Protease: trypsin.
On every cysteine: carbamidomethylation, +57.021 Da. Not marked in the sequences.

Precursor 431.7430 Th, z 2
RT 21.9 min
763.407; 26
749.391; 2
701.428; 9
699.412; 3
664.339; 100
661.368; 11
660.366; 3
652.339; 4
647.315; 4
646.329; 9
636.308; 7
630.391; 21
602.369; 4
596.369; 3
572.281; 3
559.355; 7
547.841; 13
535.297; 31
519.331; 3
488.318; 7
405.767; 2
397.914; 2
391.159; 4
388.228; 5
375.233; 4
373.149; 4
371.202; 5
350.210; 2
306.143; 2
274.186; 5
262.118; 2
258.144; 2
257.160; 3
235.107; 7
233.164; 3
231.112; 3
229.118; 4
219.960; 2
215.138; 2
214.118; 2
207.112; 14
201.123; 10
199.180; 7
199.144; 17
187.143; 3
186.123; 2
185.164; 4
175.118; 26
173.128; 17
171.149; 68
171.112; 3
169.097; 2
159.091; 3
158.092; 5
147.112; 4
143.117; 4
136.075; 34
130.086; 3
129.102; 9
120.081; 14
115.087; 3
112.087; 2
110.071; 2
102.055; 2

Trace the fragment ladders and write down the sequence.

The neutral mass calculated from the precursor m/z 431.7430 and charge 2+ is 861.471 Da.

y ions: C-terminus first, starting mass water plus a proton (19.018):
y1 175.118: +156.100 = R
y2 274.186: +99.068 = V
y3 388.228: +114.042 = N
y4 535.297: +147.069 = F
y5 664.339: +129.042 = E
y6 763.407: +99.068 = V
From the last y ion to the intact peptide (MH+): 99.07 = V

The peptide VVEFNVR is the match, with a theoretical mass of 861.471 Da.

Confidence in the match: 0.99
Annotation: 664.339 is y5, 171.149 is a2, 535.297 is y4, 175.118 is y1, 763.407 is y6, 199.144 is b2, 120.081 is imm. F, 201.123 is internal-VE-CO, 646.329 is y5-H2O, 388.228 is y3, 371.202 is y3-NH3, 274.186 is y2, 158.092 is y1-NH3, 373.149 is internal-EFN-H2O, 647.315 is y5-NH3, 229.118 is internal-VE, 391.159 is internal-EFN, 257.160 is y2-NH3, 214.118 is internal-NV, 262.118 is internal-FN, 102.055 is imm. E, 112.087 is imm. R-NH3, 186.123 is internal-NV-CO